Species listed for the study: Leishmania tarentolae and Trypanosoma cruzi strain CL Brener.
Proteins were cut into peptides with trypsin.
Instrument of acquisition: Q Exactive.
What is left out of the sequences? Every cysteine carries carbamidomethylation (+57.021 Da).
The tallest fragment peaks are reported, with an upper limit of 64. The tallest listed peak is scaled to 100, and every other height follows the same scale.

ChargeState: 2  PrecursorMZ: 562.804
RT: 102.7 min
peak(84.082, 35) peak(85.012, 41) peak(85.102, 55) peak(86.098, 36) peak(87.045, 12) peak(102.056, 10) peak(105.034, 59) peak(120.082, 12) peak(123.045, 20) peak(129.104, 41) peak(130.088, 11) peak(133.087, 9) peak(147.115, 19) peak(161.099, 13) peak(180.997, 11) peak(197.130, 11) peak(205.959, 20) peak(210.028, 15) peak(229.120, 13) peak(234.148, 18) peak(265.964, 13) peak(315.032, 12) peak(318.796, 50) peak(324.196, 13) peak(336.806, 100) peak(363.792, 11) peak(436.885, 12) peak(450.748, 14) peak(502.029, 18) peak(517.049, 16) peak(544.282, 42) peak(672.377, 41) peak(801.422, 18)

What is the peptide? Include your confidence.
#1 (pyro)-QLVEKYFSK 99%

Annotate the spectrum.
| m/z | ion |
|---|---|
| 84.082 | imm K-17 |
| 86.098 | imm L/I |
| 102.056 | imm E |
| 120.082 | imm F |
| 129.104 | y1-18 |
| 130.088 | y1-17 |
| 147.115 | y1 |
| 197.130 | a2 |
| 234.148 | y2 |
| 324.196 | b3 |
| 450.748 | y7^2 |
| 544.282 | y4 |
| 672.377 | y5 |
| 801.422 | y6 |